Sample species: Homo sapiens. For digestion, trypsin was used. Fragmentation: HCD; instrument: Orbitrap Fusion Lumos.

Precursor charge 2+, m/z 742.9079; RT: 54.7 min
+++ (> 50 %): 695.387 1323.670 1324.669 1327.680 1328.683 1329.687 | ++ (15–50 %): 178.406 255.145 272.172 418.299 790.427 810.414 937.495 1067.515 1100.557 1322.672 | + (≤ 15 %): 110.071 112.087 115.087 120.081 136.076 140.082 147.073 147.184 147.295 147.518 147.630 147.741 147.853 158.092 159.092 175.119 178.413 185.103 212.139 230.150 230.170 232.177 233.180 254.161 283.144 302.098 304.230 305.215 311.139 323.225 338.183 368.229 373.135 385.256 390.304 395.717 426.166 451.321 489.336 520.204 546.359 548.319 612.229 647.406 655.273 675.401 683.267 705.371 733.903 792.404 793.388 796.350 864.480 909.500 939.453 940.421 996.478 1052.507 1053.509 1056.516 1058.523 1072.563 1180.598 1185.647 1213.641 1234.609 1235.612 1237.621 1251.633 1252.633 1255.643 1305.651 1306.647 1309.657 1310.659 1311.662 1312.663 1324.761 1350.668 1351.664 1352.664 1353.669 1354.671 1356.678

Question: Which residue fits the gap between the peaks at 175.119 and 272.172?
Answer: Observed 97.053, residue mass 97.053, matched to proline (P).

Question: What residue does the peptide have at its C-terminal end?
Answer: The residue is arginine (R).

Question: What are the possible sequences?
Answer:
1) (+304.21)-LAGEDFYIPR [99%]

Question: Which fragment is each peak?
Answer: {"imm. R-17": 112.087, "imm. F": 120.081, "imm. Y": 136.076, "y1-17": 158.092, "y1": 175.119, "y2-18": 254.161, "y2-17": 255.145, "y2": 272.172, "int(FY-28)": 283.144, "int(GED)": 302.098, "tag ion": 305.215, "int(FY)": 311.139, "y3-17": 368.229, "int(AGED)": 373.135, "y3": 385.256, "a1": 390.304, "b1": 418.299, "int(DFY)": 426.166, "b2": 489.336, "b3": 546.359, "y4": 548.319, "a4": 647.406, "b4": 675.401, "y5": 695.387, "precursor-18^2": 733.903, "b5": 790.427, "y6-18": 792.404, "y6-17": 793.388, "y6": 810.414, "a6": 909.500, "b6": 937.495, "y7": 939.453, "y8": 996.478, "y9": 1067.515, "a7": 1072.563, "b7": 1100.557, "a8": 1185.647, "b8": 1213.641}

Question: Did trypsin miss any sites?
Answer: No.

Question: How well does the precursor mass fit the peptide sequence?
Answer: Since the calculated m/z is 742.9071, the error works out to +1.1 ppm.